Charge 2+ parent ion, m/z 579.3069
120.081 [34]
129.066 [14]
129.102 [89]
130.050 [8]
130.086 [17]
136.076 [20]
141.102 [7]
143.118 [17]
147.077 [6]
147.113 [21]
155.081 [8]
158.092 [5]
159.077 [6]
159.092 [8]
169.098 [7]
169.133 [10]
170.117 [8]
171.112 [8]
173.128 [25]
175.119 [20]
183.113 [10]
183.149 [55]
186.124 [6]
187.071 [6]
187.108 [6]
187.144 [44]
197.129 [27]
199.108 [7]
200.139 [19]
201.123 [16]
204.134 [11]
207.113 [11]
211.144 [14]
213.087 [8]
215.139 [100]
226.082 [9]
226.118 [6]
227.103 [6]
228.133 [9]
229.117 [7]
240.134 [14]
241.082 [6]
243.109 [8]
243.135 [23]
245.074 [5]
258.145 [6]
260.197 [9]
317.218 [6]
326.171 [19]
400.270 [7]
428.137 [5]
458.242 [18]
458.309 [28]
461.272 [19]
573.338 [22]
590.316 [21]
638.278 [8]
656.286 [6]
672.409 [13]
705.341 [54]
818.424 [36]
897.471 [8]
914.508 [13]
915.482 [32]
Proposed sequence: EIPLDEGGSIK 0.99
Elemental formula: C50H84N12O19; Monoisotopic mass: 1156.5976 Da; Error: +1.4 ppm; Matched intensity: 44%; Protein match: Uncharacterized protein (AA0117_g9610, A0A177E0W4); Observed mass: 1156.599 Da
Peak annotations: 147.113 [y1]; 260.197 [y2]; 461.272 [y5]; 590.316 [y6]; 705.341 [y7]; 818.424 [y8]; 915.482 [y9]; 458.242 [y9^2]; 243.135 [b2]; 129.102 [y1-H2O]; 130.086 [y1-NH3]; 897.471 [y9-H2O]; 215.139 [a2]; 240.134 [GSI-H2O internal]; 258.145 [GSI internal]; 326.171 [PLD internal]

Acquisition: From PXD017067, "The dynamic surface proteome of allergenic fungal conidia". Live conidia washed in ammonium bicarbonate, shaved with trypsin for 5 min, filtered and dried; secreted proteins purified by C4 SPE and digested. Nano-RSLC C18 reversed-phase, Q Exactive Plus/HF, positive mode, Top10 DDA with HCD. Recorded for this sample: organism: Alternaria alternata; material: resting conidia. Peptides were produced with trypsin as the protease.